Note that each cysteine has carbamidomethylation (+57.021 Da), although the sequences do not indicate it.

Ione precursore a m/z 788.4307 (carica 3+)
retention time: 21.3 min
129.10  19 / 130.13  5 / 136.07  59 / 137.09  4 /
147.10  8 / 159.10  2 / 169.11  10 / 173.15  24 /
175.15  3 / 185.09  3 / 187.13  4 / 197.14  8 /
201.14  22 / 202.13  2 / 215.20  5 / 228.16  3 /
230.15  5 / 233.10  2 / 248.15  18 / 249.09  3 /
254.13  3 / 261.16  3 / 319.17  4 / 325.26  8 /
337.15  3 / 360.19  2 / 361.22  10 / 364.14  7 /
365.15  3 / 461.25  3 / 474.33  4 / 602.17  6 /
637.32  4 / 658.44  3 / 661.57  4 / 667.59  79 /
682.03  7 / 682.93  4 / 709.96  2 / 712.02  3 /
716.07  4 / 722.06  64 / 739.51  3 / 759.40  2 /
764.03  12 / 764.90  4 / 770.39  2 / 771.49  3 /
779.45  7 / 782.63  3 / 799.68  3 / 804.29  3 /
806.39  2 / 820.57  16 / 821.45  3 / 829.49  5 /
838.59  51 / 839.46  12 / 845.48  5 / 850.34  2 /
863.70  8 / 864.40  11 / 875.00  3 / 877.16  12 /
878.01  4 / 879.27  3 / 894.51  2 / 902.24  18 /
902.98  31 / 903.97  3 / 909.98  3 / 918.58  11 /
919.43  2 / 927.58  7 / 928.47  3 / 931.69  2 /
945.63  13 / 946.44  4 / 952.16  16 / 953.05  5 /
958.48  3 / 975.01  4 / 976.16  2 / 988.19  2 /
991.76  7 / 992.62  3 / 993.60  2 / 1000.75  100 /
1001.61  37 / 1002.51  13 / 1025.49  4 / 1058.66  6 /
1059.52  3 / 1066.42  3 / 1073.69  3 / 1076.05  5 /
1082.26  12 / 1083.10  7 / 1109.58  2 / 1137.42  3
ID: SLYPVKPRPPQGYNEYLLTK (99%)
PTMs: none | Calculated monoisotopic mass: 2362.2685 Da | Precursor error: +0.7 ppm | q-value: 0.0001 | Observed mass: 2362.270 Da
Marked peaks: y1-H2O+ (129.10) | immonium Y (136.07) | y1+ (147.10) | a2+ (173.15) | b2+ (201.14) | y2-H2O+ (230.15) | y2+ (248.15) | y3+ (361.22) | b3+ (364.14) | b4+ (461.25) | y4+ (474.33) | y5+ (637.32) | y17+++ (667.59) | y18+++ (722.06) | y14++ (838.59) | b15++ (864.40) | y15++ (902.98) | b16++ (945.63) | y16++ (952.16) | y17++ (1000.75) | y18++ (1082.26)

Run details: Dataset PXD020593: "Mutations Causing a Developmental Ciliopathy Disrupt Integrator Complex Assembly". Species in the dataset: Drosophila melanogaster and Homo sapiens. The study identifies INTS13 germline variants in families with an oral-facial-digital ciliopathy and tests how they affect Integrator complex assembly. These runs are affinity pull-downs from nuclear extracts of S2 cells expressing tagged wild-type INTS13, the two patient-derived INTS13 variants, or INTS15, compared with control pull-downs, to identify co-purifying Integrator subunits. The peptides come from proteins digested with trypsin. Acquired on Orbitrap Fusion. Fragment m/z values are accurate only to about 0.5.